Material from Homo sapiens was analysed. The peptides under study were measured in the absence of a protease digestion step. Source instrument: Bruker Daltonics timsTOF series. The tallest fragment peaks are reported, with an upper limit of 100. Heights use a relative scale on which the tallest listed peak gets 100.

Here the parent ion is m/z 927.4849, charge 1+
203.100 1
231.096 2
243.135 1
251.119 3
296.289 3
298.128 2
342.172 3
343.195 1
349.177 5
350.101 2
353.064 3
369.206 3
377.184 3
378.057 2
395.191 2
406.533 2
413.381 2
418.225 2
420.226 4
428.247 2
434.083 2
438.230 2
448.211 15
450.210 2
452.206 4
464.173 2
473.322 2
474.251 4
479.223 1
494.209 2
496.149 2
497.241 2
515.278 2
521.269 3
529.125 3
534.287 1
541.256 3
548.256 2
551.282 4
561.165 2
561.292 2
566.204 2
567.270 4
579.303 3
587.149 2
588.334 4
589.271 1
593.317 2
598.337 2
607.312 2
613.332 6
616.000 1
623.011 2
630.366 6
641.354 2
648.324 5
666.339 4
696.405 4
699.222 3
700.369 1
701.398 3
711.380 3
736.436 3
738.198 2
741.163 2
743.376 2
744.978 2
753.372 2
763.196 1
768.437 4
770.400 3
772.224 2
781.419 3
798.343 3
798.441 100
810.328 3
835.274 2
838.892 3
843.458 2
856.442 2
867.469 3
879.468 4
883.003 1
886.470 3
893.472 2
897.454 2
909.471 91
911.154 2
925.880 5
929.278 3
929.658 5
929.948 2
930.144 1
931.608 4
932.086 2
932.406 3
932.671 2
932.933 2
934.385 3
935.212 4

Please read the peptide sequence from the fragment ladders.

The precursor is at m/z 927.4849, its charge is 1+, and its neutral mass is 926.478 Da.

Series: y; read from: C-terminus; start: water plus a proton (19.018):
y? 349.177: +330.159 = a gap that this step does not resolve
y? 630.366: +281.189 = a gap that this step does not resolve
y? 701.398: +71.032 = A
y? 798.441: +97.043 = P
Whole peptide (MH+) minus the last y ion: 129.04 = E

b ladder as read from the N-terminus, with a proton (1.007) as the base:
b? 298.128: +297.121 = a gap that this step does not resolve
b? 395.191: +97.063 = P
b? 579.303: +184.112 = a gap that fits A + L/I (order open)
b? 666.339: +87.036 = S
b? 753.372: +87.033 = S
How far from the last b ion to MH+ minus water? 156.10 = R

From these steps alone: EPAP{184.112}SSR.

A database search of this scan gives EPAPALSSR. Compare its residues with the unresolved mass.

AL weighs 184.121, for the gap of 184.112.
Its calculated mass is 926.482 Da, and the precursor gives 926.478.

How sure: 99%
Fragment assignments: 349.177 = y3, 630.366 = y6, 701.398 = y7, 798.441 = y8, 298.128 = b3, 395.191 = b4, 579.303 = b6, 666.339 = b7, 753.372 = b8, 515.278 = y5-H2O, 613.332 = y6-NH3, 781.419 = y8-NH3, 377.184 = b4-H2O, 448.211 = b5-H2O, 561.292 = b6-H2O, 648.324 = b7-H2O, 909.471 = parent-H2O, 369.206 = PALS internal